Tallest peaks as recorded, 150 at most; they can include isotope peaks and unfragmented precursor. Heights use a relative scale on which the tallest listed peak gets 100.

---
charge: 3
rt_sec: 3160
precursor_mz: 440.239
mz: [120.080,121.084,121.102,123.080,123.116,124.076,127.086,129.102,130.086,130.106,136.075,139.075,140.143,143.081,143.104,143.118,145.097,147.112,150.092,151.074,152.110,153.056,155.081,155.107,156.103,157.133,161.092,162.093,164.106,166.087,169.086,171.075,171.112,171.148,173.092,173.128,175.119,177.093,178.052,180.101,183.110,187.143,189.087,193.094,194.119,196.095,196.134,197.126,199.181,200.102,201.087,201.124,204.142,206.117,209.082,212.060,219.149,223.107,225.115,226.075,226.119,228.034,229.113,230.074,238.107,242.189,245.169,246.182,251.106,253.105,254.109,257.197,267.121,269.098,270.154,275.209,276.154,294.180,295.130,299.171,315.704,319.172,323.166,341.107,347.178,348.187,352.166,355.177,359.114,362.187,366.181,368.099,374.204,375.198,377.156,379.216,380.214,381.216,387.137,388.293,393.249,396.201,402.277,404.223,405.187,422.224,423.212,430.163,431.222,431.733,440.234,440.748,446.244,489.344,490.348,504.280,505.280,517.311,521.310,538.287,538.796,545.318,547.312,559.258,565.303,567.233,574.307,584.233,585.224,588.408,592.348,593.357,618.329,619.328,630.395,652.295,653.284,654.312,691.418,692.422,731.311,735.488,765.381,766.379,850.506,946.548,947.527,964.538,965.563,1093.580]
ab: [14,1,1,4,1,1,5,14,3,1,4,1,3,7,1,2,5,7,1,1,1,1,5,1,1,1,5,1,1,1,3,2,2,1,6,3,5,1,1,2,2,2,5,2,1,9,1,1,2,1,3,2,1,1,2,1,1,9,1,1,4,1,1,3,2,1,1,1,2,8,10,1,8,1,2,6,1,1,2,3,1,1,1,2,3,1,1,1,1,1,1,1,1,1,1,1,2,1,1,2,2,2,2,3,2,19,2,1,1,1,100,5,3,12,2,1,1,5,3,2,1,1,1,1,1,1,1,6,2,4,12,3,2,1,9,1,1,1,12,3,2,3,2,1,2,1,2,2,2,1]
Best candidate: TAAE[Dehydrated]NDFVTLKK
Conf.: 60%
Other possibilities: T[Dehydrated]AAENDFVTLKK [25%]; other [15%]
Same sequence; the site is what is uncertain.
Protein: Keratin, type II cytoskeletal 2 epidermal (KRT2, P35908); Location: 276-287; Observed mass: 1317.695 Da
Labelled peaks (top candidate):
- imm F, 120.080
- imm F 13C, 121.084
- y1-H2O, 129.102
- y1-NH3, 130.086
- y1-H2O 13C, 130.106
- a2, 145.097
- y1, 147.112
- b2-H2O, 155.081
- b2, 173.092
- b3-H2O, 226.119
- y2-H2O, 257.197
- y2, 275.209
- y3, 388.293
- y4, 489.344
- y4 13C, 490.348
- y9(2+), 538.287
- y10-NH3(2+), 565.303
- b6, 584.233
- y5, 588.408
- b7, 731.311
- y6, 735.488
- y7, 850.506
- y8-H2O, 946.548
- y8-NH3, 947.527
- y8, 964.538

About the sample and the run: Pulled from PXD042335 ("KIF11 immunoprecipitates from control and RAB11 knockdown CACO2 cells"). The origin of the sample is Homo sapiens. Sample conditions: strain: Caco2; material: cell lysate immunoprecipitate. The digesting enzyme was trypsin. Fragmentation: HCD; instrument: Q Exactive HF.